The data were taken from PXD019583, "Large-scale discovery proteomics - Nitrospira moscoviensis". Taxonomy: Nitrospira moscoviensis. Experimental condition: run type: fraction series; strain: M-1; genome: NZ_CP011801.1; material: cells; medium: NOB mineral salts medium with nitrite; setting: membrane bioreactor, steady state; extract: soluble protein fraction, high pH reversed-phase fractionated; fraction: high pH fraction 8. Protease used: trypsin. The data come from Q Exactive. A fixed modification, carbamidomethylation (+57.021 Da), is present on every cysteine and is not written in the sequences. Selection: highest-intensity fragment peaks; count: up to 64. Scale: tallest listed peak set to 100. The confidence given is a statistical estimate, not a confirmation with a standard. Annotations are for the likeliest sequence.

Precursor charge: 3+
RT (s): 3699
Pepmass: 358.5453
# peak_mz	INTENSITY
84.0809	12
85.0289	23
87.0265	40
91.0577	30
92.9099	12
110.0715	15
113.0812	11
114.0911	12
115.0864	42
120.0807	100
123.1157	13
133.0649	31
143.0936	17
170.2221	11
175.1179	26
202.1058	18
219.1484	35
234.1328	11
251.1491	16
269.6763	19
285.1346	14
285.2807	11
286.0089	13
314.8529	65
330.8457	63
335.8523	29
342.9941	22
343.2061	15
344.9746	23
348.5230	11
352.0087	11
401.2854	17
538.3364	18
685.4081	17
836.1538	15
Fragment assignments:
110.0715  immonium H
115.0864  a2
120.0807  immonium F
175.1179  y1
269.6763  y4++
343.2061  y5++
401.2854  y3
538.3364  y4
685.4081  y5
Suggested sequence: AAFVFHLLR
Match probability: 99%
Modified residues: none; Molecular formula: C53H80N14O10; Precursor mass error: -3.8 ppm; Intensity explained: 32%; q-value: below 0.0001; Protein: Putative Peptidase M (NITMOv2_4439, A0A0K2GIM5); Protein positions: 405-413; Protein's organism: Nitrospira moscoviensis; Stretches of unproven order: A1-V4